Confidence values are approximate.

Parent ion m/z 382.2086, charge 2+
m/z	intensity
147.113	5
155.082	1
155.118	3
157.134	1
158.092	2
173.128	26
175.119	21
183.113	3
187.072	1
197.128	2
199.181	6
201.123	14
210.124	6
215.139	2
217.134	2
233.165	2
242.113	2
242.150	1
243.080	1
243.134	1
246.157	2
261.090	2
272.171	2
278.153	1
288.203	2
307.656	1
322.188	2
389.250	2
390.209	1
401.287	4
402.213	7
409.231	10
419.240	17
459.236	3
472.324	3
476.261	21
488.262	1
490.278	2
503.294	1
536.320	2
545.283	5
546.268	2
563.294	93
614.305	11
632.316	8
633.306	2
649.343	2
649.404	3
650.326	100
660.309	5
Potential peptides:
#1 LSSGPFR (99%)
Modified residues: none
Calculated monoisotopic mass: 762.4024 Da
Bond coverage: 6 of 6
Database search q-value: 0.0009
Protein's organism: Mus musculus
Order not fixed by the main ion series: none
Peak labels:
155.082 → internal GP
158.092 → y1-17
173.128 → a2
175.119 → y1
183.113 → b2-18
201.123 → b2
242.113 → internal SGP
322.188 → y2
402.213 → y3-17
419.240 → y3
459.236 → y4-17
476.261 → y4
545.283 → y5-18
546.268 → y5-17
563.294 → y5
632.316 → y6-18
650.326 → y6

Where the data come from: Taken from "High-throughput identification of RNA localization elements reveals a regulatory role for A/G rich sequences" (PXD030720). The sample was prepared from Mus musculus. Sample conditions: material: RNA pull-down eluate from differentiated neuronal cell lysate; extract: desthiobiotinylated RNA affinity purification. Cleaved with trypsin. Acquisition was done on Q Exactive HF. Where isotope peaks gave a fragment's charge, it was converted to its singly charged m/z.